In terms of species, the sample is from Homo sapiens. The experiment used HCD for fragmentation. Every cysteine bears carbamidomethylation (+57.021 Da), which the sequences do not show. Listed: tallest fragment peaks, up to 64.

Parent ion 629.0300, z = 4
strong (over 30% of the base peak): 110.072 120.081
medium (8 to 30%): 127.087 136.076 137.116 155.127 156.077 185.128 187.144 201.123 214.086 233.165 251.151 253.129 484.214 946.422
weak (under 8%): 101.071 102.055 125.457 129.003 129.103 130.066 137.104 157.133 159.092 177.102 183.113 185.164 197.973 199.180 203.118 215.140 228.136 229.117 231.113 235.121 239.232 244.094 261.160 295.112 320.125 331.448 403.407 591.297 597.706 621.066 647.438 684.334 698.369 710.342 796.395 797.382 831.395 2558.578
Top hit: FM[Oxidation]EENEGHIVDIHDFSLGSSPH (90%)
Modifications: oxidation on M2; Intensity explained: 54%; Species: Homo sapiens; Measured neutral mass: 2512.091 Da; Residues whose order the peaks leave open: F1-M2, E3-H13, S16-L17, G18-S20
Peak identities: 102.055 [imm(E)], 110.072 [imm(H)], 120.081 [imm(F)], 156.077 [y1], 183.113 [int SL-H2O], 201.123 [int SL], 229.117 [int DI], 231.113 [b2-CH4SO], 235.121 [y2-H2O], 244.094 [int EN], 251.151 [int HI], 253.129 [y2], 295.112 [b2], 484.214 [y5], 684.334 [y7], 831.395 [y8], 946.422 [y9]